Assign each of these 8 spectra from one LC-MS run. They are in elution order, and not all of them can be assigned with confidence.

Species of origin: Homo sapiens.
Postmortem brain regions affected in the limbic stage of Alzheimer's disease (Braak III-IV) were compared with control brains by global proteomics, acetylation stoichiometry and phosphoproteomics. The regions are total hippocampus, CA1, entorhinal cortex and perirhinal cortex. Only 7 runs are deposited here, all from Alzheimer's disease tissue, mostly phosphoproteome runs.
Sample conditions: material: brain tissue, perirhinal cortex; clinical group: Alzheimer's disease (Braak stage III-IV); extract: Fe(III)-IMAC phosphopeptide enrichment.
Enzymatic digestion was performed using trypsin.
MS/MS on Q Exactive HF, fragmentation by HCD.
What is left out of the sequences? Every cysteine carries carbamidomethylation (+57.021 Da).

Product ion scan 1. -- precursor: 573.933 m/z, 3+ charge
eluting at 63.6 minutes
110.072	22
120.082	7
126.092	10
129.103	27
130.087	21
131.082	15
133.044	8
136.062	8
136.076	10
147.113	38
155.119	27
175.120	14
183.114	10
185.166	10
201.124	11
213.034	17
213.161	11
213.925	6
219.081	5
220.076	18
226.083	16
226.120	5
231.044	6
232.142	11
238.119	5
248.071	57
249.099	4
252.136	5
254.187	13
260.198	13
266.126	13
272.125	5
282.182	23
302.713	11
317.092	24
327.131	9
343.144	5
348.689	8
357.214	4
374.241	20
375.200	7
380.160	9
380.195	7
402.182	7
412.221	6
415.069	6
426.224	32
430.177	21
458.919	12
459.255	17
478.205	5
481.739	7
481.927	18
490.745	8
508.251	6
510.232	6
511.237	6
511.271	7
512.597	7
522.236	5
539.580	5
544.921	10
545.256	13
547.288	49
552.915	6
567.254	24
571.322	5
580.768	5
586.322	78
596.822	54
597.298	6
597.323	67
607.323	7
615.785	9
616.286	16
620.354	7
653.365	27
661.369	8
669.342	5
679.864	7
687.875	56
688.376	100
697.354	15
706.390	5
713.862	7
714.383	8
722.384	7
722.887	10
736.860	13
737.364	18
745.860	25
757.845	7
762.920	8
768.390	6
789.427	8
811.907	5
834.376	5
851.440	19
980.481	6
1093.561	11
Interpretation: SCS(+79.97)LVLEHQPDNIK
Certainty: confident
Elemental formula: C69H115N20O27PS
Explained intensity: 57%
Protein: Peptidyl-prolyl cis-trans isomerase FKBP8 (FKBP8, Q14318)
Residues the ladder does not order: P10-D11
Labelled peaks: 147.113: y1; 260.198: y2; 374.241: y3; 586.322: y5; 714.383: y6; 851.440: y7; 426.224: y7++; 980.481: y8; 490.745: y8++; 1093.561: y9; 547.288: y9++; 596.822: y10++; 653.365: y11++; 736.860: y12++; 544.921: y13+++; 248.071: b2; 415.069: b3; 129.103: y1-H2O; 130.087: y1-NH3; 357.214: y3-NH3; 697.354: y6-NH3; 348.689: y6-H2O++; 481.739: y8-H2O++; 687.875: y12-H3PO4++; 317.092: b3-H3PO4; 430.177: b4-H3PO4; 220.076: a2; 185.166: internal LV-CO; 213.161: internal LV; 226.120: internal QP; 266.126: internal HQ; 327.131: internal PDN; 380.160: internal S(+79.97)LV; 380.195: internal LEH; 478.205: internal HQPD; 508.251: internal LEHQ; 110.072: H immonium; 133.044: C(cam) immonium; 545.256: y13+++ M+1; 597.323: y10++ M+1; 737.364: y12++ M+1

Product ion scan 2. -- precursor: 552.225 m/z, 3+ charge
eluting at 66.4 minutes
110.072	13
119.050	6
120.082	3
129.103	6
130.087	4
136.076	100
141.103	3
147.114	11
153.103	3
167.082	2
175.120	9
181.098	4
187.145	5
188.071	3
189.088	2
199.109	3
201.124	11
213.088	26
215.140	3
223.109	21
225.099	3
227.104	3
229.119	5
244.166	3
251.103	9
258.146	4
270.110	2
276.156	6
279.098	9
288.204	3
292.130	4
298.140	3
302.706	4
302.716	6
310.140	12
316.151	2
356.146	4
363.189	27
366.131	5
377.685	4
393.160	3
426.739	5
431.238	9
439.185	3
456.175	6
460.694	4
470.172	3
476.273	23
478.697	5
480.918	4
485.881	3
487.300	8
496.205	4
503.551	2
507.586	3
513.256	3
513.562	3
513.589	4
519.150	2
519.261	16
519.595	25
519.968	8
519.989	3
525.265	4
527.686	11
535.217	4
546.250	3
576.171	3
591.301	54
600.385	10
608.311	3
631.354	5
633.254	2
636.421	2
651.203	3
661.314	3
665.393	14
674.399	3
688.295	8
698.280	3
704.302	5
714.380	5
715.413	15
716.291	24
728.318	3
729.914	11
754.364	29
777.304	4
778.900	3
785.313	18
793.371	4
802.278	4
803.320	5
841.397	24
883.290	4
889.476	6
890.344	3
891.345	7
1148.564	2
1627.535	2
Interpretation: T(+79.97)PEEGGYSYDISEK
Certainty: confident
Elemental formula: C68H100N15O31P
Explained intensity: 53%
Protein: Microtubule-associated protein 1B (MAP1B, P46821)
Residues the ladder does not order: T1-G6
Labelled peaks: 147.114: y1; 276.156: y2; 363.189: y3; 476.273: y4; 591.301: y5; 754.364: y6; 377.685: y6++; 841.397: y7; 651.203: b6; 129.103: y1-H2O; 130.087: y1-NH3; 258.146: y2-H2O; 728.318: y13-H2O++; 181.098: b2-H3PO4; 310.140: b3-H3PO4; 439.185: b4-H3PO4; 519.150: b4-H2O; 496.205: b5-H3PO4; 576.171: b5-H2O; 716.291: b7-H3PO4; 803.320: b8-H3PO4; 883.290: b8-H2O; 199.109: internal PE-CO; 201.124: internal IS; 223.109: internal YS-CO; 227.104: internal PE; 229.119: internal DI; 251.103: internal YS; 279.098: internal YD; 298.140: internal DIS-H2O; 316.151: internal DIS; 356.146: internal PEE; 366.131: internal SYD; 633.254: internal PEEGGY; 136.076: Y immonium

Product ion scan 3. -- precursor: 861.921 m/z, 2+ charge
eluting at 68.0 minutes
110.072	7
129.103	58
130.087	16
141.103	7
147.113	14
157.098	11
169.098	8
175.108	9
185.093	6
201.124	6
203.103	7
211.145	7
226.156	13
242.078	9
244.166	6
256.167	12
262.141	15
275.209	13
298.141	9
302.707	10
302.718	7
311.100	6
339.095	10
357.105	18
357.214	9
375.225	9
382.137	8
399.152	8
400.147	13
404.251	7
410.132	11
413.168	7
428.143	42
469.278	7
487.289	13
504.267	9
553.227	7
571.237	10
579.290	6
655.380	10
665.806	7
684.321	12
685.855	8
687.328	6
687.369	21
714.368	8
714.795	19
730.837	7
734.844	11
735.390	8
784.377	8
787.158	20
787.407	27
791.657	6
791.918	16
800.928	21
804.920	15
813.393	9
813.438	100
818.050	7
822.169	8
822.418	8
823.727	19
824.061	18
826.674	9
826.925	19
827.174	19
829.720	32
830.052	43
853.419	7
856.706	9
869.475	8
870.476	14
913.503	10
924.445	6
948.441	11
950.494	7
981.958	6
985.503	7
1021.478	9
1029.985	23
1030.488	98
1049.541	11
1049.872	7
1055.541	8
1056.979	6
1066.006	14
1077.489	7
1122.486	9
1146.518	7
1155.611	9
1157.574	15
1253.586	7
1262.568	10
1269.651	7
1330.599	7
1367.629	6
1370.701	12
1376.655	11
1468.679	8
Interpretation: GVVTNGLDLS(+79.97)PADEKK
Certainty: fairly confident
Elemental formula: C70H120N19O29P
Explained intensity: 13%
Protein: Neurofilament medium polypeptide (NEFM, P07197)
Residues the ladder does not order: G1-V2, N5-L9, P11-D13
Labelled peaks: 147.113: y1; 275.209: y2; 404.251: y3; 687.369: y6; 157.098: b2; 256.167: b3; 357.214: b4; 869.475: b9; 130.087: y1-NH3; 129.103: a2

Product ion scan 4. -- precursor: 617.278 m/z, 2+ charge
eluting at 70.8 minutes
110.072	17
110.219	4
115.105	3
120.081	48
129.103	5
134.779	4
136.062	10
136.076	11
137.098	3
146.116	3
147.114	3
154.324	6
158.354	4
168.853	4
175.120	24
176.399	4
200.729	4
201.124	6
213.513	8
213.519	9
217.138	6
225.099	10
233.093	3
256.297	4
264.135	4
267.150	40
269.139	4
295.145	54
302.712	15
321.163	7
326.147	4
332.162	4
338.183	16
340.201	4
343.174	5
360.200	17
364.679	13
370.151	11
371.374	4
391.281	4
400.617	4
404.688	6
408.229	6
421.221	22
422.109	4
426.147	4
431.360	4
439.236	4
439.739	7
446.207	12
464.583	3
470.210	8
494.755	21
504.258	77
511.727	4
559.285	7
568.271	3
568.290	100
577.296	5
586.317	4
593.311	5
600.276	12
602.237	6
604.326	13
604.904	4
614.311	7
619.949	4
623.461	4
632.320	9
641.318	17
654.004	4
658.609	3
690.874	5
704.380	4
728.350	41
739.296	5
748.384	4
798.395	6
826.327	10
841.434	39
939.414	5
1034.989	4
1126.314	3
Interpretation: FFLSHPS(+79.97)YR
Certainty: confident
Elemental formula: C56H77N14O16P
Explained intensity: 70%
Protein: Dynamin-1 (DNM1, Q05193)
Residues the ladder does not order: P6-S7
Labelled peaks: 175.120: y1; 338.183: y2; 602.237: y4; 739.296: y5; 370.151: y5++; 826.327: y6; 939.414: y7; 470.210: y7++; 295.145: b2; 408.229: b3; 632.320: b5; 504.258: y4-H3PO4; 641.318: y5-H3PO4; 321.163: y5-H3PO4++; 728.350: y6-H3PO4; 364.679: y6-H3PO4++; 841.434: y7-H3PO4; 421.221: y7-H3PO4++; 494.755: y8-H3PO4++; 614.311: b5-H2O; 798.395: b7-H3PO4; 267.150: a2; 604.326: a5; 568.290: prec-H3PO4++; 201.124: internal LS; 225.099: internal SH; 110.072: H immonium; 120.081: F immonium; 136.076: Y immonium

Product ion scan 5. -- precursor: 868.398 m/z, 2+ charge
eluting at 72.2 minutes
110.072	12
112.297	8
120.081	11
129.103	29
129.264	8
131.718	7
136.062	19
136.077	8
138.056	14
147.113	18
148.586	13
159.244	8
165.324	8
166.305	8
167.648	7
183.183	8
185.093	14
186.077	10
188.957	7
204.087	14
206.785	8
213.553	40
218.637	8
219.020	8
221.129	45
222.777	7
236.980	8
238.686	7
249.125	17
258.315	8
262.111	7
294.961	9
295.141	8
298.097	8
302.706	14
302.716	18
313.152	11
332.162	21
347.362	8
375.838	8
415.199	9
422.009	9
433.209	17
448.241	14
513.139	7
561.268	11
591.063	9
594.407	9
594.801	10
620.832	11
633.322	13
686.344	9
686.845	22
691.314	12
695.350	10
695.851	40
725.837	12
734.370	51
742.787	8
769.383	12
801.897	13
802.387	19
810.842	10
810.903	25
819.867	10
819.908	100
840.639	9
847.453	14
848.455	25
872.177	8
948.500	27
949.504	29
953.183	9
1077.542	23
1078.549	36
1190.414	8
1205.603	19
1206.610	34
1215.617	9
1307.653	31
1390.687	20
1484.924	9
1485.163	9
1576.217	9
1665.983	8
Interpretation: TFT(+79.97)TQETITNAETAK
Certainty: leaning
Lower-ranked matches: TFTT(+79.97)QETITNAETAK [doubtful]
Protein: Glucose-6-phosphate isomerase (GPI, P06744)
Labelled peaks (top candidate): 147.113: y1; 448.241: y4; 633.322: y6; 734.370: y7; 847.453: y8; 948.500: y9; 1077.542: y10; 1205.603: y11; 249.125: b2; 129.103: y1-H2O; 695.350: y13-H3PO4++; 332.162: b3-H3PO4; 433.209: b4-H3PO4; 561.268: b5-H3PO4; 221.129: a2; 120.081: F immonium; 949.504: y9 M+1

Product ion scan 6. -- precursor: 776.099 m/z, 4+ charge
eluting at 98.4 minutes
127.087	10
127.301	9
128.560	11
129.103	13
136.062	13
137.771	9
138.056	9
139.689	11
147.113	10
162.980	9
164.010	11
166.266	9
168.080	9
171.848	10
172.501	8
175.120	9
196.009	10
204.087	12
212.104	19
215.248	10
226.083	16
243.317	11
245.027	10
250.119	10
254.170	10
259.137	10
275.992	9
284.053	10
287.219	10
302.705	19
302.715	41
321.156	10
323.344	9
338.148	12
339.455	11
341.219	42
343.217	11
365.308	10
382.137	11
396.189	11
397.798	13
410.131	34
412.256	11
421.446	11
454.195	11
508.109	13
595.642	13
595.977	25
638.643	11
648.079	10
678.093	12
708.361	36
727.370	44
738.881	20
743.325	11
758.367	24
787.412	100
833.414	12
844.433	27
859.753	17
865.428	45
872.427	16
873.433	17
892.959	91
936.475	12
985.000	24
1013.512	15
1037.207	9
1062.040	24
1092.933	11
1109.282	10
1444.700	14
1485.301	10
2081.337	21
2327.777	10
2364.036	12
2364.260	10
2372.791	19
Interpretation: (-17.03)-QNS(+79.97)DPTSEGPGPSPNPPAWVRPDNEAPPK
Certainty: fairly confident
Elemental formula: C131H194N37O49P
Explained intensity: 49%
Protein: Misshapen-like kinase 1 (MINK1, Q8N4C8)
Residues the ladder does not order: Q1-N2, S3-D4, P5-E8, P17-E25
Labelled peaks: 147.113: y1; 341.219: y3; 412.256: y4; 738.881: y13++; 787.412: y14++; 844.433: y15++; 892.959: y16++; 595.642: y16+++; 936.475: y17++; 985.000: y18++; 1013.512: y19++; 1062.040: y20++; 708.361: y20+++; 727.370: y21+++; 865.428: y25+++; 226.083: b2; 508.109: b4; 129.103: y1-H2O; 410.131: b4-H3PO4; 212.104: internal PN; 396.189: internal PSPN; 595.977: y16+++ M+1

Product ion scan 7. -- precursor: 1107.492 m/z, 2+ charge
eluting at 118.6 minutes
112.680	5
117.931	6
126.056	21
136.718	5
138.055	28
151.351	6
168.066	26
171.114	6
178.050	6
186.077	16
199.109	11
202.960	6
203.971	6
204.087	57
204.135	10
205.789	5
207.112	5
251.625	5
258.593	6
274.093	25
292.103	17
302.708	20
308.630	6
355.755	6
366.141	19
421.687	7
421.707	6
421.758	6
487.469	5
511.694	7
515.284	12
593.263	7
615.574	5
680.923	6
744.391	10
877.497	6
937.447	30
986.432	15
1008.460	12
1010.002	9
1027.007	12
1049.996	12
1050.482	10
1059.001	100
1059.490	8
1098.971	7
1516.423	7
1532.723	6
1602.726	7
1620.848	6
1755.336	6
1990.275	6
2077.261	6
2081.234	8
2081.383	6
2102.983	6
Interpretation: DKPM(+15.99)YDEIFYTLS(+79.97)PVDGK
Certainty: fairly confident
Elemental formula: C97H145N20O35PS
Explained intensity: 10%
Protein: EH domain-containing protein 3 (EHD3, Q9NZN3)
Residues the ladder does not order: K2-I8, Y10-L12, P14-D16, G17-K18
Labelled peaks: 204.135: y2; 515.284: y5; 1059.490: y9; 1049.996: y17++; 1008.460: b8; 1532.723: b12; 1098.971: prec-NH3++

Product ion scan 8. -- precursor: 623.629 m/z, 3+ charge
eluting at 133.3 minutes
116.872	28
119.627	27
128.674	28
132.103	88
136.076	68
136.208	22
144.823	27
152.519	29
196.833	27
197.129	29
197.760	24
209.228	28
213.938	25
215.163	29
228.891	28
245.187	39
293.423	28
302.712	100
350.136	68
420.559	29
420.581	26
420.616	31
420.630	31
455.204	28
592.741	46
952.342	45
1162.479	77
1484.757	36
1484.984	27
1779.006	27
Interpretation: RESPES(+79.97)EGPIYEGLIL
Certainty: tentative
Lower-ranked matches: RES(+79.97)PESEGPIYEGLIL [doubtful]
Protein: Vacuolar protein sorting-associated protein 35 (VPS35, Q96QK1)
Labelled peaks (top candidate): 132.103: y1; 245.187: y2; 952.342: b8; 1162.479: b10; 350.136: internal YEG; 136.076: Y immonium